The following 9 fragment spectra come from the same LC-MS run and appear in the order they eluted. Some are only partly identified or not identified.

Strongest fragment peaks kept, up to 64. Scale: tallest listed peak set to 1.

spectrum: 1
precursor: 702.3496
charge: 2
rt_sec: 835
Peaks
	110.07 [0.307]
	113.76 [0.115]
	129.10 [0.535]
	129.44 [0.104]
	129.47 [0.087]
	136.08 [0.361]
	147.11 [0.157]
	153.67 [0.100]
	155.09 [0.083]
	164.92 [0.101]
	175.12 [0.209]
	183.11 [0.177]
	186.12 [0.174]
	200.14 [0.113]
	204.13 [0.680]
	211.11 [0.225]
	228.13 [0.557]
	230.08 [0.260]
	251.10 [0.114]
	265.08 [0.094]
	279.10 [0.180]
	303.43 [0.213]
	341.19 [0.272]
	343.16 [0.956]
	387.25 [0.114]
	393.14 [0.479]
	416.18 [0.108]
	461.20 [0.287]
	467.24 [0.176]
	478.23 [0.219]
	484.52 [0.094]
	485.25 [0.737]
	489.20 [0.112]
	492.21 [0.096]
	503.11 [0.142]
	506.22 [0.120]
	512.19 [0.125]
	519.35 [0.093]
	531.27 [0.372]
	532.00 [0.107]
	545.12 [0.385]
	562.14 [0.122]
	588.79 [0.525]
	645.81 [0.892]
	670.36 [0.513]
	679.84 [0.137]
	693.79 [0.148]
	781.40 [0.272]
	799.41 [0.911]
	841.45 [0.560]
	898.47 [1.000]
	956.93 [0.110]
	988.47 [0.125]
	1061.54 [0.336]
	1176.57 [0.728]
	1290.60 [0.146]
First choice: INDYVEK(cam)GSHGK
Probability correct: 75%
Next best: none
Measured neutral mass: 1402.685 Da
Interpreted peaks: 110.07: imm H, 129.10: y1-H2O, 136.08: imm Y, 147.11: y1, 186.12: y2-H2O, 200.14: a2, 204.13: y2, 211.11: b2-NH3, 228.13: b2, 230.08: internal ND, 251.10: internal DY-CO, 279.10: internal DY, 341.19: y3, 343.16: b3, 393.14: internal NDY, 467.24: y5-H2O, 478.23: a4, 485.25: y5, 489.20: b4-NH3, 492.21: internal NDYV, 506.22: b4, 531.27: y9++, 588.79: y10++, 645.81: y11++, 670.36: y6, 781.40: y7-H2O, 799.41: y7, 898.47: y8, 1061.54: y9, 1176.57: y10, 1290.60: y11

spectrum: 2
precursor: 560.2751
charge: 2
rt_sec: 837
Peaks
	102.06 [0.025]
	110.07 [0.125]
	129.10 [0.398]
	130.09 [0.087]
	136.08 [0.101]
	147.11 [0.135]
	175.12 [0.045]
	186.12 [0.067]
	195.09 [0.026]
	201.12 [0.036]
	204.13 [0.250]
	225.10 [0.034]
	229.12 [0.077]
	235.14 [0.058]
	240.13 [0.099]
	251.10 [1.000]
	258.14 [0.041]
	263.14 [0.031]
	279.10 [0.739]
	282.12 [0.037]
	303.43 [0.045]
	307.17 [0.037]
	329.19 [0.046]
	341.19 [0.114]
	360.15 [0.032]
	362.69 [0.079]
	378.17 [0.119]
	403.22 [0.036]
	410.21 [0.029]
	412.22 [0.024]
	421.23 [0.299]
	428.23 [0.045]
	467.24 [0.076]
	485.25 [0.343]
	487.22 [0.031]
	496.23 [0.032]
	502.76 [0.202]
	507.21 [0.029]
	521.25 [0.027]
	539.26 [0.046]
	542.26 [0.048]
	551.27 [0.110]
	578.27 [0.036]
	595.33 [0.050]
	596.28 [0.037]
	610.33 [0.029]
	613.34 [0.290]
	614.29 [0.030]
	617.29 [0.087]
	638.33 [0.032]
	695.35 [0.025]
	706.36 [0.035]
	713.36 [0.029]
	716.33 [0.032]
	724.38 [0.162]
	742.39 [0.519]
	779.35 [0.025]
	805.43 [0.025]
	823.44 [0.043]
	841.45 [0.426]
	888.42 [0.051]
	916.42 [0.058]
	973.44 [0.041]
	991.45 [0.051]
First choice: DYVEKGSHGK
Probability correct: 99%
Next best: none
Bond coverage: 9 of 9
Measured neutral mass: 1118.536 Da
Termini: one end was not made by the enzyme
Interpreted peaks: 102.06: imm E, 110.07: imm H, 129.10: y1-H2O, 130.09: y1-NH3, 136.08: imm Y, 147.11: y1, 186.12: y2-H2O, 195.09: internal HG, 201.12: internal VE-CO, 204.13: y2, 225.10: internal SH, 229.12: internal VE, 235.14: internal YV-CO, 240.13: internal EK-H2O, 251.10: a2, 258.14: internal EK, 263.14: internal YV, 279.10: b2, 282.12: internal GSH, 307.17: y6++, 341.19: y3, 360.15: b3-H2O, 362.69: y7-H2O++, 378.17: b3, 410.21: y4-H2O, 412.22: y8-H2O++, 421.23: y8++, 428.23: y4, 467.24: y5-H2O, 485.25: y5, 487.22: b9++, 502.76: y9++, 507.21: b4, 551.27: prec-H2O++, 595.33: y6-H2O, 613.34: y6, 617.29: b5-H2O, 724.38: y7-H2O, 742.39: y7, 779.35: b7, 823.44: y8-H2O, 841.45: y8, 888.42: a8, 916.42: b8, 973.44: b9

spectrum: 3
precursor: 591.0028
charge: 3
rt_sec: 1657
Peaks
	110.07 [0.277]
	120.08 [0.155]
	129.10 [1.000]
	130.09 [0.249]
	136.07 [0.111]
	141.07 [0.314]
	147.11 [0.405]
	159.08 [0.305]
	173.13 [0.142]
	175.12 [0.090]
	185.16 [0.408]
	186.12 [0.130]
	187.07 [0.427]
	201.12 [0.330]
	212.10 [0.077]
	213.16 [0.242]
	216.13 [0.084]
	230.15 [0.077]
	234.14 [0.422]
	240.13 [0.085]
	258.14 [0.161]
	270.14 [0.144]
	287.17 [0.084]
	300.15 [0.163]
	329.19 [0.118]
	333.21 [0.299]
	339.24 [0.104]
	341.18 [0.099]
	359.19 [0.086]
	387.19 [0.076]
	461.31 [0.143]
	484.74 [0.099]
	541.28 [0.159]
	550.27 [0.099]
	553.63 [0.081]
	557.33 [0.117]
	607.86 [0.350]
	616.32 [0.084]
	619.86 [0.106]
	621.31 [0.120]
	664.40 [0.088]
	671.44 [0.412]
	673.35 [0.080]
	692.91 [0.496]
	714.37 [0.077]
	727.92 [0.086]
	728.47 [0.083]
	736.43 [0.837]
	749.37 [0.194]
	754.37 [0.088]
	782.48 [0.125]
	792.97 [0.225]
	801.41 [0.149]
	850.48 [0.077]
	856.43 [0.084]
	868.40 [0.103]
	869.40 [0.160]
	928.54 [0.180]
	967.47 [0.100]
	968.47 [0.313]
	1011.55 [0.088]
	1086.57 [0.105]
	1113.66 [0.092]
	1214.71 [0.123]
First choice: ADLSGITK(cam)EQPLKVSK
Probability correct: 75%
Next best: none
Measured neutral mass: 1769.987 Da
Interpreted peaks: 129.10: y1-H2O, 130.09: y1-NH3, 147.11: y1, 159.08: a2, 173.13: internal LS-CO, 187.07: b2, 201.12: internal LS, 216.13: y2-H2O, 234.14: y2, 240.13: internal LSG-H2O, 258.14: internal LSG, 287.17: internal TK(cam), 300.15: b3, 333.21: y3, 339.24: internal PLK, 359.19: a4, 387.19: b4, 461.31: y4, 557.33: y9++, 607.86: y10++, 664.40: y11++, 671.44: y6, 692.91: y12++, 736.43: y13++, 782.48: y7-NH3, 792.97: y14++, 850.48: y15++, 928.54: y8, 1113.66: y9, 1214.71: y10

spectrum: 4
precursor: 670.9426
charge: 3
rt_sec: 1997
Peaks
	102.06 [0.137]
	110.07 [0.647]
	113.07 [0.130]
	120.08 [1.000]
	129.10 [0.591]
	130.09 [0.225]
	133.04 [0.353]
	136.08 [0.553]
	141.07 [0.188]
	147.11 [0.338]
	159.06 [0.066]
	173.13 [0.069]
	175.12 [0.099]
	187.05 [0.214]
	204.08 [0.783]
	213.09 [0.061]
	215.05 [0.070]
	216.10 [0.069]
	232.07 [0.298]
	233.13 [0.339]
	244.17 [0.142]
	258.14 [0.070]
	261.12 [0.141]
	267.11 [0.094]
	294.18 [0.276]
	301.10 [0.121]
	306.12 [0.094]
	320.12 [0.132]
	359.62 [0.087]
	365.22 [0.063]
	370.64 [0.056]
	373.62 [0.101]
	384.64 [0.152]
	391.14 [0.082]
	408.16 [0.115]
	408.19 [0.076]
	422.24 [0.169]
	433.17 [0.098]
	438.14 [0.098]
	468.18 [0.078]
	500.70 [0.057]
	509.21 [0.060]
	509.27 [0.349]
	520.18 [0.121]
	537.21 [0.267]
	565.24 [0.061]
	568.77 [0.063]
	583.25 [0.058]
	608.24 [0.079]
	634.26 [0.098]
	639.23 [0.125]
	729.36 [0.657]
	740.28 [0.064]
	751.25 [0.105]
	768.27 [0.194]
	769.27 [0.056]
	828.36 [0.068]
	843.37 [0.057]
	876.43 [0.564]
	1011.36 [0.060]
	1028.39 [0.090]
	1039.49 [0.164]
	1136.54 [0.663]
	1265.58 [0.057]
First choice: C(cam)AC(cam)SNH(ox)EPYFGYSGAFK
Probability correct: 70%
Next best: none
Measured neutral mass: 2009.806 Da
Interpreted peaks: 102.06: imm E, 110.07: imm H, 120.08: imm F, 129.10: y1-H2O, 130.09: y1-NH3, 133.04: a1, 136.08: imm Y, 147.11: y1, 204.08: a2, 216.10: internal SGA, 232.07: b2, 233.13: internal PY-CO, 261.12: internal PY, 294.18: y2, 365.22: y3, 373.62: b6++, 408.19: internal PYF, 422.24: y4, 438.14: b7++, 509.27: y5, 568.77: y10++, 729.36: y7, 876.43: y8, 1039.49: y9, 1136.54: y10, 1265.58: y11

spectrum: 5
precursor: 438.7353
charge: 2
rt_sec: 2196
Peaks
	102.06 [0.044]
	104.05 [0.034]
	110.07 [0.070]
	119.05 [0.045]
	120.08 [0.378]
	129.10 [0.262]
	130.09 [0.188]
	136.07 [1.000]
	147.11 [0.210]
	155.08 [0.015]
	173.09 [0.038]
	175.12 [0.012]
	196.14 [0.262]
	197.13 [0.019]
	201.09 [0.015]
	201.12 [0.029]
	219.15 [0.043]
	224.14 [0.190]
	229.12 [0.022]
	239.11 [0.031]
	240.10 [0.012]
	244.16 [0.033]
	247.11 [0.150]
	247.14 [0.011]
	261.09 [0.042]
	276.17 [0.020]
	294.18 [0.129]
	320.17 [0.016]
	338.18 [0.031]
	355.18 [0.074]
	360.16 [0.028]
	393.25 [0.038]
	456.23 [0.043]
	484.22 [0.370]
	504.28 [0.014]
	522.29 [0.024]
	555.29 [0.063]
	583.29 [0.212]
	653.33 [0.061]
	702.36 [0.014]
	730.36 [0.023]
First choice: not identified
Measured neutral mass: 875.456 Da

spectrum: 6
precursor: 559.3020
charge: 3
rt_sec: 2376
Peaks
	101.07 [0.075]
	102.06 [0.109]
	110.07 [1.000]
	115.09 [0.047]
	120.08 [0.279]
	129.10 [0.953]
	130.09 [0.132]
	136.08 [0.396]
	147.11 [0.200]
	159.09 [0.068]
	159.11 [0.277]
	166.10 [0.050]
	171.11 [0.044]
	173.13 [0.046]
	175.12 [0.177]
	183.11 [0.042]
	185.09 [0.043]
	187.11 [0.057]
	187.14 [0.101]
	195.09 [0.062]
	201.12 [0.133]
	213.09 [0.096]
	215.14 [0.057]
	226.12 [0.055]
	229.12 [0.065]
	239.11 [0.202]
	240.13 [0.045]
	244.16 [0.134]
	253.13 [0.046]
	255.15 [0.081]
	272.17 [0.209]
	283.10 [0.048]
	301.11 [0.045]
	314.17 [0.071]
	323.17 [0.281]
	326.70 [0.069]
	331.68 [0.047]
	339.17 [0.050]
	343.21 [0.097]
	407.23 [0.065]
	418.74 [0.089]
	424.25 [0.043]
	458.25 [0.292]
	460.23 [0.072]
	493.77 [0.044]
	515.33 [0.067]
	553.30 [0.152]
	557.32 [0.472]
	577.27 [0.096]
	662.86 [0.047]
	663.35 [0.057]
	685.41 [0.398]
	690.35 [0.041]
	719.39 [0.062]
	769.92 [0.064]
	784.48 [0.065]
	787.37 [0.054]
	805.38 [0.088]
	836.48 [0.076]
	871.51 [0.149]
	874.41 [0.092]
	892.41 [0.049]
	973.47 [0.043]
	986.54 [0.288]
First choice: HTLN(-nh3)QIDSVKVWPR
Probability correct: 45%
Next best: HTLNQ(-nh3)IDSVKVWPR (confidence 30%)
The peaks do not settle the modification site.
Measured neutral mass: 1674.884 Da
Interpreted peaks, taking the likeliest candidate: 101.07: imm Q, 110.07: imm H, 159.09: imm W, 159.11: internal SV-CO, 175.12: y1, 187.11: internal SV, 187.14: internal TL-CO, 201.12: internal ID-CO, 215.14: internal TL, 229.12: internal ID, 239.11: b2, 255.15: y2-NH3, 272.17: y2, 339.17: internal LN(-nh3)Q, 343.21: y5++, 458.25: y3, 493.77: y8++, 553.30: prec-H2O+++, 557.32: y4, 577.27: b5, 662.86: y11++, 663.35: y11++ isotope, 685.41: y5, 690.35: b6, 719.39: y12++, 769.92: y13++, 784.48: y6, 787.37: b7-H2O, 805.38: b7, 871.51: y7, 874.41: b8-H2O, 892.41: b8, 973.47: b9-H2O, 986.54: y8

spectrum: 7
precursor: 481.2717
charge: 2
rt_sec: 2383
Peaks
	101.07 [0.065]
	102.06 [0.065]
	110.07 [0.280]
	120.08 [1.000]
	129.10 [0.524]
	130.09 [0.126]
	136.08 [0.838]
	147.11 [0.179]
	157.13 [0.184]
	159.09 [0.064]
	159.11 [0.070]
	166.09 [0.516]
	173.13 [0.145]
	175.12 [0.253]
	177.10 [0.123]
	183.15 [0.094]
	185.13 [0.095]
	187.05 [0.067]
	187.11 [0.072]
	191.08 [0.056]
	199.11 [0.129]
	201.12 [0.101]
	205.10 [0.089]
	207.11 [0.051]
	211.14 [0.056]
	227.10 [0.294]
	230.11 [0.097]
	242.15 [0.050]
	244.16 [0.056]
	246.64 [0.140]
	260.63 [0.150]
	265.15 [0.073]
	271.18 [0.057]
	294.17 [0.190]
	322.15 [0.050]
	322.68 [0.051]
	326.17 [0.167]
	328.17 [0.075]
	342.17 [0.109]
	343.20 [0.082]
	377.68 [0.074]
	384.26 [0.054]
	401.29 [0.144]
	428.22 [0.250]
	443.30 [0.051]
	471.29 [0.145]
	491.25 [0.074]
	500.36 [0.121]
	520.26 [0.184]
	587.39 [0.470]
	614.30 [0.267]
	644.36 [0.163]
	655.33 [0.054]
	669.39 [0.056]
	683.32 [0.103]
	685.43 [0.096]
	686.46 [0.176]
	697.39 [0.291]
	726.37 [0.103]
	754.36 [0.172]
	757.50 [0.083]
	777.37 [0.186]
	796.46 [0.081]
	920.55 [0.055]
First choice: unknown
Measured neutral mass: 960.529 Da

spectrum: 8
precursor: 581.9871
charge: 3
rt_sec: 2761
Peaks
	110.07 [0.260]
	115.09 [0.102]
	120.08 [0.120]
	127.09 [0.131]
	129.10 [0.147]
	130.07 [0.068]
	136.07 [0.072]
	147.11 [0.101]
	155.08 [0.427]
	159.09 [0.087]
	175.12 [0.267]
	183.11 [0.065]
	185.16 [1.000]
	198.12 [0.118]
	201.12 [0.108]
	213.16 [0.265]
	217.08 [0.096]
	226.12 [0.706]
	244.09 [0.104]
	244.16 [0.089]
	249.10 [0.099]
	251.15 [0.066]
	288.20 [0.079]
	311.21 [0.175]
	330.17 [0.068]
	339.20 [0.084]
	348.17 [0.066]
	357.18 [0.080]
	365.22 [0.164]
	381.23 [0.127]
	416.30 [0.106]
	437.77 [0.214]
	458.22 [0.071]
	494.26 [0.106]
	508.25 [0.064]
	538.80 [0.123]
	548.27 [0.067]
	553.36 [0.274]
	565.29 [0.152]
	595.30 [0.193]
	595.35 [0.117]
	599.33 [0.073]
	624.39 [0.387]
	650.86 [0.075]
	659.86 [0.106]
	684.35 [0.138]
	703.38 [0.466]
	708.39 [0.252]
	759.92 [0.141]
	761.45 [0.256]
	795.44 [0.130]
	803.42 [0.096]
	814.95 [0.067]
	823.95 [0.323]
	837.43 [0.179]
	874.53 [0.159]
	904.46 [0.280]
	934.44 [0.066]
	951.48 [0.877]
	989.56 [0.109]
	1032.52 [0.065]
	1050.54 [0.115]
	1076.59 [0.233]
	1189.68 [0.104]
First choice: PGALSELSDLHAHKLR
Probability correct: 99%
Next best: none
Bond coverage: 15 of 15
Measured neutral mass: 1742.939 Da
Termini: one end was not made by the enzyme
Interpreted peaks: 110.07: imm H, 127.09: a2, 155.08: b2, 175.12: y1, 183.11: internal LS-H2O, 198.12: a3, 201.12: internal LS, 217.08: internal SE, 226.12: b3, 251.15: internal LH, 288.20: y2, 311.21: a4, 330.17: internal LSE, 339.20: b4, 381.23: y6++, 416.30: y3, 437.77: y7++, 538.80: y9++, 553.36: y4, 595.35: y10++, 624.39: y5, 650.86: y11-H2O++, 659.86: y11++, 703.38: y12++, 759.92: y13++, 761.45: y6, 795.44: y14++, 814.95: y15-H2O++, 823.95: y15++, 874.53: y7, 989.56: y8, 1076.59: y9, 1189.68: y10

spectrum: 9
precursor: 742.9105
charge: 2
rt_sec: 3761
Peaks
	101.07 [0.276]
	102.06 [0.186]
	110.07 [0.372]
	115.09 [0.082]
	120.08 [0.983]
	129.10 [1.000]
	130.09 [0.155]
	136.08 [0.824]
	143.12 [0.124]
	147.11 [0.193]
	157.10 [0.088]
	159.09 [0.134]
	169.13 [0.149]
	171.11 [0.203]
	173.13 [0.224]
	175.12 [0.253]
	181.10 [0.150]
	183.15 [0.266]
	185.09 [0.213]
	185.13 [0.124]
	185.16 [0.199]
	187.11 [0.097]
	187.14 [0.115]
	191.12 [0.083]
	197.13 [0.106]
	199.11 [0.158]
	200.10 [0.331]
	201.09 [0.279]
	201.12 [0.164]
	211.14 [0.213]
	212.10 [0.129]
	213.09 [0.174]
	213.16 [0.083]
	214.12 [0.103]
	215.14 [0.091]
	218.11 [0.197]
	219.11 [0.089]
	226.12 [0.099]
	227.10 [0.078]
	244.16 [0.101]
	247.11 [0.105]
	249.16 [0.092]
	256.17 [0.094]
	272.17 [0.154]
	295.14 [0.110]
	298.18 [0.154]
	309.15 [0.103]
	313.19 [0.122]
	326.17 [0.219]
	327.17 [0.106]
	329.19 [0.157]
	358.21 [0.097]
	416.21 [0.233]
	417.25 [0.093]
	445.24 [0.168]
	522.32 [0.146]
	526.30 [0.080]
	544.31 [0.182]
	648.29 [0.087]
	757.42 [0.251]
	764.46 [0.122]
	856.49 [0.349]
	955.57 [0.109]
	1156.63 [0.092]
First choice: SPLFVGK(fo)VVNPTQA
Probability correct: 90%
Next best: none
Bond coverage: 9 of 13
Measured neutral mass: 1483.806 Da
Interpreted peaks: 101.07: imm Q, 120.08: imm F, 157.10: a2, 185.09: b2, 200.10: y2-H2O, 201.09: y2-NH3, 218.11: y2, 298.18: b3, 309.15: internal PTQ-H2O, 313.19: internal VGK(fo), 327.17: internal PTQ, 358.21: internal PLF, 416.21: y4, 417.25: a4, 445.24: b4, 526.30: b5-H2O, 544.31: b5, 757.42: b7, 856.49: b8, 955.57: b9

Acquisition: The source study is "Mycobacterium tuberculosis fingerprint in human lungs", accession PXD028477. Organisms in this study: Homo sapiens and Mycobacterium tuberculosis H37Rv. The sample: material: exhaled breath condensate; extract: total protein, trypsin digest. Digestion was done with trypsin. MS used: Q Exactive HF-X.